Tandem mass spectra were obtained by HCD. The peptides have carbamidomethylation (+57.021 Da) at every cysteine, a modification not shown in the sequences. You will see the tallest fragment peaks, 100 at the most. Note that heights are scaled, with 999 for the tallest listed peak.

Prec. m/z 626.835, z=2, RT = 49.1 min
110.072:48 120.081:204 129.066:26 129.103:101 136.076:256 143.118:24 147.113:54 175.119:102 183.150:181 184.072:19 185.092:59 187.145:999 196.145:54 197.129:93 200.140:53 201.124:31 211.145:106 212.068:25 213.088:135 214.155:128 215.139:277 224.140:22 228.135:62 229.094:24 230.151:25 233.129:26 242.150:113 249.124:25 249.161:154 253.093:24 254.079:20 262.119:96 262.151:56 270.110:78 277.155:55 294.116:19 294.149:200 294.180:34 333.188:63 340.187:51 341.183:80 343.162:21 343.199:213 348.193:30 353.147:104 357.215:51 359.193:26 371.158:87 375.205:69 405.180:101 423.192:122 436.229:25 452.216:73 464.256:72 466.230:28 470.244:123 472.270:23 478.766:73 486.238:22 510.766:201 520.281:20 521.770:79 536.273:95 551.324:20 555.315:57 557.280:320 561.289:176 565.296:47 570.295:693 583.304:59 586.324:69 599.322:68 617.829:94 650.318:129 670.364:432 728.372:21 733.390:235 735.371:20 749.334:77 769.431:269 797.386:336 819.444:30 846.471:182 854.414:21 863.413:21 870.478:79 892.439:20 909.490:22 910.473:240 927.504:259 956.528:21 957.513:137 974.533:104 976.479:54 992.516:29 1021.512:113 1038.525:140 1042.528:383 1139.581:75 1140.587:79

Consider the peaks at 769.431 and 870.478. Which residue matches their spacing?
Gap of 101.047 observed, consistent with residue mass 101.048 for threonine (T).

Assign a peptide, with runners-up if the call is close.
LPN[Deamidated]GTVLSHASR [99%]

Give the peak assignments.
570.295 is y(11)^2; 670.364 is y(6); 1042.528 is y(10); 557.280 is y(5); 769.431 is y(7); 927.504 is y(9); 910.473 is y(9)-NH3; 183.150 is a(2); 561.289 is y(11)-H2O^2; 470.244 is y(4); 211.145 is b(2); 175.119 is y(1); 617.829 is precursor-H2O^2; 371.158 is internal PN[Deamidated]GT; 870.478 is y(8); 1140.587 is y(11) M+1; 521.770 is y(10)^2; 270.110 is internal PN[Deamidated]G; 1139.581 is y(11); 464.256 is y(9)^2; 333.188 is y(3); 583.304 is b(6); 555.315 is a(6); 262.151 is y(2); 110.072 is imm H; 565.296 is b(6)-H2O; 466.230 is b(5)-H2O; 909.490 is y(9)-H2O

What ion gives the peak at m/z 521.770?
m/z 521.770 is assigned as y(10)^2, that is, the last 10 residues (NGTVLSHASR), charge 2+.

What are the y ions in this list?
y1, y2, y3, y4, y5, y6, y7, y8, y9, y10 and y11.